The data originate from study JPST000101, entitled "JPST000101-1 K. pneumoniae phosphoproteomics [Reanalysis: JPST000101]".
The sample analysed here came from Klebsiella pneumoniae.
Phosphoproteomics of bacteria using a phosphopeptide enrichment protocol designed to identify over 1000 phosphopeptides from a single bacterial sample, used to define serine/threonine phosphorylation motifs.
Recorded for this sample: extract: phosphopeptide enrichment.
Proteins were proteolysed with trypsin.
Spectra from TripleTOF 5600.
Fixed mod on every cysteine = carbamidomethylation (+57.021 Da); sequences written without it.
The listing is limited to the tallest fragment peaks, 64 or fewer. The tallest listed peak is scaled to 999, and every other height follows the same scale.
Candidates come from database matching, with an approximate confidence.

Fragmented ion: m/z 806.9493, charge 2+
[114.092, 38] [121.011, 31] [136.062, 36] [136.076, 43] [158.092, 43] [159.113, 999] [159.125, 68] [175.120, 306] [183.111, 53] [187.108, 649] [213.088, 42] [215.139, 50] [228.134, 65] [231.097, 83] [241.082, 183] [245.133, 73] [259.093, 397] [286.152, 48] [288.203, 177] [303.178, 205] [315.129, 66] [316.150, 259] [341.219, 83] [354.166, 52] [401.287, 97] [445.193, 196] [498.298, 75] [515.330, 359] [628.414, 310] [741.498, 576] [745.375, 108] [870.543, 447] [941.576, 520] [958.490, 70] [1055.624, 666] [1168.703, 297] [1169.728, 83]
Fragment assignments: 175.120 -> y1+ +R | 288.203 -> y2+ +L | 401.287 -> y3+ +L | 515.330 -> y4+ +N | 628.414 -> y5+ +L | 741.498 -> y6+ +L | 870.543 -> y7+ +E | 941.576 -> y8+ +A | 1055.624 -> y9+ +N | 1168.703 -> y10+ +L | 187.108 -> b2+ +SV | 316.150 -> b3+ +E | 445.193 -> b4+ +E | 158.092 -> y1-NH3+ | 159.113 -> a2+ | 228.134 -> int LN | 231.097 -> int EE-CO | 241.082 -> int EE-H2O | 259.093 -> int EE | 315.129 -> int NAE | 341.219 -> int LLN
Ranked matches:
#1 SVEELNAELLNLLR	high, 99%
Mods: none; Elemental formula: C70H121N19O24; Bond coverage: 12 of 13; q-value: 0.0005; Source protein: Large ribosomal subunit protein uL29 (rpmC, A6TEW4); Residues: 10-23; Order taken from the database: S1-V2